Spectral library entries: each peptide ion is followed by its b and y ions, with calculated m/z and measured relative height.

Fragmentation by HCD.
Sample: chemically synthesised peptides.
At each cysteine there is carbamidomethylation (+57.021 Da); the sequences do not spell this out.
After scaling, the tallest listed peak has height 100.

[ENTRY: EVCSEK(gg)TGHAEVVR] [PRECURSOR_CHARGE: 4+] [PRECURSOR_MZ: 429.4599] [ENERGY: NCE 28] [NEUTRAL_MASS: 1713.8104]
m/z|Intensität|Zuordnung
175.119|9|y1
229.118|3|b2
274.187|5|y2
287.171|4|y5^2
355.701|36|y6^2
370.872|22|y9^3
373.256|16|y3
384.212|37|y7^2
389.149|2|b3
413.886|5|y10^3
434.735|100|y8^2
442.897|62|y11^3
481.217|4|b12^3
496.240|79|y12^3
502.298|27|y4
529.263|5|y13^3
555.804|53|y9^2
573.336|51|y5
620.326|16|y10^2
663.842|17|y11^2
710.394|4|y6
743.857|2|y12^2
767.416|7|y7
868.464|5|y8

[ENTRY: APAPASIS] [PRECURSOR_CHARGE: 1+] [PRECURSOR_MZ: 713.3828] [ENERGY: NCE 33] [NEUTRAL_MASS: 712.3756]
m/z|Intensität|Zuordnung
169.097|45|b2
240.134|24|b3
306.166|11|y3
337.187|29|b4
408.224|18|b5
474.256|100|y5
495.256|13|b6
608.340|20|b7
642.346|11|y7

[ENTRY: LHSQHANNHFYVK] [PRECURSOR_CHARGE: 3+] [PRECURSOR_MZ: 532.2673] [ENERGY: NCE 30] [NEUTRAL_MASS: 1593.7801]
m/z|Intensität|Zuordnung
147.113|69|y1
246.181|27|y2
251.150|100|b2
409.245|12|y3
520.244|50|b9^2
565.281|31|y9^2
593.779|46|b10^2
672.826|58|y11^2
675.310|38|b11^2
693.372|12|y5
724.845|12|b12^2
921.458|12|y7

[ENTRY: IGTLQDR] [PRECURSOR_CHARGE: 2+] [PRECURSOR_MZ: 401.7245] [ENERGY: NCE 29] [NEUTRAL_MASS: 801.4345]
m/z|Intensität|Zuordnung
171.113|12|b2
175.119|15|y1
272.160|4|b3
290.146|4|y2
418.204|22|y3
531.289|19|y4
632.336|26|y5
689.358|100|y6

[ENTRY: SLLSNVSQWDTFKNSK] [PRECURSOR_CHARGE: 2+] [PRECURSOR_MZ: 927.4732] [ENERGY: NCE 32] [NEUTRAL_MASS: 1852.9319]
m/z|Intensität|Zuordnung
147.113|10|y1
201.123|100|b2
234.145|17|y2
314.207|33|b3
348.188|38|y3
401.239|9|b4
476.283|36|y4
515.282|8|b5
577.285|2|y9^2
614.351|22|b6
620.801|8|y10^2
623.351|24|y5
670.336|5|y11^2
701.383|3|b7
724.399|44|y6
727.357|8|y12^2
770.873|24|y13^2
827.415|16|y14^2
829.441|2|b8
839.426|36|y7
883.957|3|y15^2
1015.521|2|b9
1025.505|47|y8
1153.564|16|y9
1240.596|100|y10
1339.664|21|y11
1453.707|16|y12
1540.739|29|y13
1620.802|2|b14
1653.823|7|y14

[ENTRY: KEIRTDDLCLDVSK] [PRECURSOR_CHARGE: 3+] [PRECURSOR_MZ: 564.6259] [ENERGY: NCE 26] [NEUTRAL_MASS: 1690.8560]
m/z|Intensität|Zuordnung
147.113|26|y1
234.145|26|y2
333.213|26|y3
361.181|6|y6^2
372.206|15|b6^2
429.719|26|b7^2
448.240|9|y4
486.261|15|b8^2
561.324|21|y5
566.277|18|b9^2
622.819|6|b10^2
661.324|6|y11^2
680.332|59|b11^2
717.867|35|y12^2
721.355|21|y6
729.867|15|b12^2
743.405|3|b6
773.383|18|b13^2
782.388|100|y13^2
834.439|9|y7
858.432|3|b7
949.466|6|y8